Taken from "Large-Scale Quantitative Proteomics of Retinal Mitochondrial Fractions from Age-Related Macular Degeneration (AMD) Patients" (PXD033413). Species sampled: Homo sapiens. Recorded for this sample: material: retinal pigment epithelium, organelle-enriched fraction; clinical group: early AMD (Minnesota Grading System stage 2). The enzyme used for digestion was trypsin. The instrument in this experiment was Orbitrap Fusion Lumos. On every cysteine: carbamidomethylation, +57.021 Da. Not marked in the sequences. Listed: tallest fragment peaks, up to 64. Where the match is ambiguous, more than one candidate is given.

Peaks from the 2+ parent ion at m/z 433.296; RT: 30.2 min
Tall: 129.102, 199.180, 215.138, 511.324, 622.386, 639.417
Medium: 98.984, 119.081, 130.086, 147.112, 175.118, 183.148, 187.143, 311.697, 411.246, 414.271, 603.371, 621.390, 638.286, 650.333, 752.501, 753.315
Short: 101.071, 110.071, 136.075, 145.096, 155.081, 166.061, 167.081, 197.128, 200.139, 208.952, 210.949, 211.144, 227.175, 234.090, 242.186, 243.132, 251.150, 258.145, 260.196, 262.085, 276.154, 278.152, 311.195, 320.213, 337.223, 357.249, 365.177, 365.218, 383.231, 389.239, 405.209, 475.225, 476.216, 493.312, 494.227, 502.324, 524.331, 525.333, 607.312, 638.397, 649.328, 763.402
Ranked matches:
1) LLKPGPLK: 99%
Mods: none
Calculated mass: 864.5797 Da
Bond coverage: 7 of 7
Source protein: Secreted frizzled-related protein 5 (SFRP5, Q5T4F7)
Position in protein: 229-236
Protein's organism: Homo sapiens
Measured neutral mass: 864.577 Da
Ion assignments:
m/z 147.112: y1 +K
m/z 260.196: y2 +L
m/z 357.249: y3 +P
m/z 414.271: y4 +G
m/z 511.324: y5 +P
m/z 639.417: y6 +K
m/z 320.213: y6(2+)
m/z 752.501: y7 +L
m/z 227.175: b2 +LL
m/z 129.102: y1-18
m/z 130.086: y1-17
m/z 242.186: y2-18
m/z 622.386: y6-17
m/z 311.697: y6-17(2+)
m/z 199.180: a2
m/z 365.218: int PGPL